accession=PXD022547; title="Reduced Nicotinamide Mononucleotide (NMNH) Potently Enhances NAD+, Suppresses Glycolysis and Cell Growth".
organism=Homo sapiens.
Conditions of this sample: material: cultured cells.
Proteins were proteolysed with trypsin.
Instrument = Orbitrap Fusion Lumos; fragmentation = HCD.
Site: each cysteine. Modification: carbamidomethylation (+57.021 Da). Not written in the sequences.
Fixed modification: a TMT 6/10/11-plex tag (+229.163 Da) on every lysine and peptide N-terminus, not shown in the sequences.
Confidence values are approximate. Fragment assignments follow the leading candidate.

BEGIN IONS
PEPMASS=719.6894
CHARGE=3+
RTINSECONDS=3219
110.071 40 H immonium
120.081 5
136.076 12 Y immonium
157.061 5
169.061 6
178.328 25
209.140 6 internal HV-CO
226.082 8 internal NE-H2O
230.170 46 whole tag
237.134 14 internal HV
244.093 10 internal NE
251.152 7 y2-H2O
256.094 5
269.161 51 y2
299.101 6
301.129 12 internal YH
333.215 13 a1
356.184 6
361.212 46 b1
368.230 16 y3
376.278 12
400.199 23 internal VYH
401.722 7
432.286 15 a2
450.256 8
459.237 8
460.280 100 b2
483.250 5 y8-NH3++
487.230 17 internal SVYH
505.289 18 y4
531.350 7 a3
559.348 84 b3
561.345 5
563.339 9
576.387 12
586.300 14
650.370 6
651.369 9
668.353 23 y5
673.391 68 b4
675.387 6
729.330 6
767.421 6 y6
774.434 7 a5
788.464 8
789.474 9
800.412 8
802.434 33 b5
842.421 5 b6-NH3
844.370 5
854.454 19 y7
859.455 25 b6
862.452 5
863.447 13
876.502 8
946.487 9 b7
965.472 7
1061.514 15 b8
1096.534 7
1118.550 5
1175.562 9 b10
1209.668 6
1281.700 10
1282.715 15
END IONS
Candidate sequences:
* MVVNEGSDGGQSVYHVHL 0.99
Calculated monoisotopic mass: 2156.0523 Da; Mass error: -2.8 ppm; Intensity explained: 74%; Cleavages seen: 15 of 17; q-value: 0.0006; Protein's organism: Homo sapiens; Observed mass: 2156.046 Da; Cleavage: one end was not made by the enzyme; Order not shown by the fragments: H17-L18